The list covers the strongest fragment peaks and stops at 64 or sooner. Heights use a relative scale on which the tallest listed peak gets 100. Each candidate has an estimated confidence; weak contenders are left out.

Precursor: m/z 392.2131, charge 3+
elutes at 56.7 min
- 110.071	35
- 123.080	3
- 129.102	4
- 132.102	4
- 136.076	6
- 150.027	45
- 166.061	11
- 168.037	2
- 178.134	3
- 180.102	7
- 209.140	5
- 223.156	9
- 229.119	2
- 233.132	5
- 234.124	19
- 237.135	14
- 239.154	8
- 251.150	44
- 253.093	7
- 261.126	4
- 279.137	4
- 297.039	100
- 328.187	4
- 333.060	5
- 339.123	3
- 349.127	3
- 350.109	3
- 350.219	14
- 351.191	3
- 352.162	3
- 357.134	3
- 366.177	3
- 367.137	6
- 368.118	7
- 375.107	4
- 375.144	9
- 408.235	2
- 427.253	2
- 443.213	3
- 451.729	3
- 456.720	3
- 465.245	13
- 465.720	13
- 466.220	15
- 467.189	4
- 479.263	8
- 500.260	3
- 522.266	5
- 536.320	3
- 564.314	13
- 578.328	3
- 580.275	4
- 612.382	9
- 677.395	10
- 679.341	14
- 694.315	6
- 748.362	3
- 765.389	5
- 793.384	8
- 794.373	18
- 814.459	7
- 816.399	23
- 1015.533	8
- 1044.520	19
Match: IHVEVVHDNL
Posterior probability: 99%
Alternative assignments: n/a
Modifications: none | Elemental formula: C52H83N15O16 | Theoretical neutral mass: 1173.6142 Da | Precursor mass error: +2.8 ppm | Organism: Homo sapiens | Neutral mass: 1173.617 Da | Stretches of unproven order: I1-H2
Assigned peaks: 110.071 = H immonium | 132.102 = y1 | 223.156 = a2 | 229.119 = y2-NH3 | 251.150 = b2 | 328.187 = int VEV | 350.219 = b3 | 352.162 = int VHD | 366.177 = int HVE | 367.137 = int HDN | 427.253 = int VEVV | 465.245 = b8 2+ | 479.263 = b4 | 522.266 = b9 2+ | 578.328 = b5 | 580.275 = y5-NH3 | 677.395 = b6 | 679.341 = y6-NH3 | 814.459 = b7 | 1044.520 = y9-NH3

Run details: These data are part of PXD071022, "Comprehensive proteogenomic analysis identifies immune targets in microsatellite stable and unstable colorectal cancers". Sample origin: Homo sapiens. Recorded for this sample: material: primary tumor tissue (colon); clinical group: colorectal adenocarcinoma; extract: HLA class I peptides (W6/32 immunoprecipitation). Note that the peptides were measured with no protease digestion. The instrument used was Orbitrap Ascend.